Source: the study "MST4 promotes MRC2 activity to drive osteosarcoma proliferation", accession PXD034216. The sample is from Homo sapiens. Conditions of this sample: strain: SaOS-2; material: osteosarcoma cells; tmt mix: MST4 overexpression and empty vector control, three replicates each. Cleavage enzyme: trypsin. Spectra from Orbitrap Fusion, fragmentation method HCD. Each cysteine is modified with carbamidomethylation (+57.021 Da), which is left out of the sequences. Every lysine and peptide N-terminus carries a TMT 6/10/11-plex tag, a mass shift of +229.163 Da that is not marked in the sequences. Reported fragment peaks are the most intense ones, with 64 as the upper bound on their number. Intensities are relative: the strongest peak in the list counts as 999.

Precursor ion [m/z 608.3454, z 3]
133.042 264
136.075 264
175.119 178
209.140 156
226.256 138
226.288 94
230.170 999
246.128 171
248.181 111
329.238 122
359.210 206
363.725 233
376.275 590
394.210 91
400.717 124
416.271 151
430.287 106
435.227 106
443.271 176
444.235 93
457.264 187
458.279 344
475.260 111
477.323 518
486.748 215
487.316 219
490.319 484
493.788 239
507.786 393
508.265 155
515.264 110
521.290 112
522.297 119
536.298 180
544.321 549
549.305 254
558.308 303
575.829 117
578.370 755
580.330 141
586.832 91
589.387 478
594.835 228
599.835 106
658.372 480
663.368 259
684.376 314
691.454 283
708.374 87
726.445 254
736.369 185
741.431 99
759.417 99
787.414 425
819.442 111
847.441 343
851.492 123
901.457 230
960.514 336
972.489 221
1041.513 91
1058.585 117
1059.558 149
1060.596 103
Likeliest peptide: EVPEYLHHVNK
Chance of being right: 0.99
Chemical formula: C78[13C]8H133N19[15N]2O22
Theoretical neutral mass: 1822.0143 Da
Mass error: +0.0 ppm
Backbone bonds with an ion: 9 of 10
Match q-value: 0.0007
Organism: Homo sapiens
Measured neutral mass: 1822.014 Da
Order not fixed by the main ion series: P3-E4
Annotated peaks: 376.275 is y1, 490.319 is y2, 589.387 is y3, 726.445 is y4, 363.725 is y4++, 359.210 is b1, 458.279 is b2, 684.376 is b4, 847.441 is b5, 960.514 is b6, 430.287 is a2, 819.442 is a5, 136.075 is Y immonium, 230.170 is tag ion